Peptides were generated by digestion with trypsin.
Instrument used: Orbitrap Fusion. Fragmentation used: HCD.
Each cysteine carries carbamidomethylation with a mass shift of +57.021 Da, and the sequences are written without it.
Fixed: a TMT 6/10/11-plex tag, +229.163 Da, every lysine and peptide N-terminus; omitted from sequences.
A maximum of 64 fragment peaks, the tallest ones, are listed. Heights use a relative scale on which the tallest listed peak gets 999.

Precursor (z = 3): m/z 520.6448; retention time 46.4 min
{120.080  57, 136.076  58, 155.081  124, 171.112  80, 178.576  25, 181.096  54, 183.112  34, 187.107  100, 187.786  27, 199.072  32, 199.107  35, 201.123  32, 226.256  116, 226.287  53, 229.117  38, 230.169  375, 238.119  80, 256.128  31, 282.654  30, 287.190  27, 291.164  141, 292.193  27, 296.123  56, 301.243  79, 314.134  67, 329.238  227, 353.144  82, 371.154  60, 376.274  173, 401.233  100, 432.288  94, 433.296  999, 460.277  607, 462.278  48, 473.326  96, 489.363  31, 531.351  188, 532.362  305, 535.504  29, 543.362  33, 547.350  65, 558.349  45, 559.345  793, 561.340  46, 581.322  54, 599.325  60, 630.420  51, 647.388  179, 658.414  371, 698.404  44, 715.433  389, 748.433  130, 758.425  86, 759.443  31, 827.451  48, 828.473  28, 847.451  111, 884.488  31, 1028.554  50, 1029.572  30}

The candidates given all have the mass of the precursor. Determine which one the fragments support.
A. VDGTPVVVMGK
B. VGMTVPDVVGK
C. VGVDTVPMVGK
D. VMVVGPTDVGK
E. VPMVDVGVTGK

Choice D, VMVVGPTDVGK.

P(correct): 99%
Ions assigned: 155.081 [internal GP] | 171.112 [internal PT-CO] | 181.096 [internal PT-H2O] | 199.107 [internal PT] | 230.169 [whole tag] | 238.119 [internal GPT-H2O] | 256.128 [internal GPT] | 296.123 [internal PTD-H2O] | 301.243 [a1+] | 314.134 [internal PTD] | 329.238 [b1+] | 371.154 [internal GPTD] | 376.274 [y1+] | 432.288 [a2+] | 433.296 [y2+] | 460.277 [b2+] | 531.351 [a3+] | 532.362 [y3+] | 559.345 [b3+] | 630.420 [a4+] | 647.388 [y4+] | 658.414 [b4+] | 715.433 [b5+] | 748.433 [y5+] | 884.488 [y7-H2O+] | 1028.554 [b8+]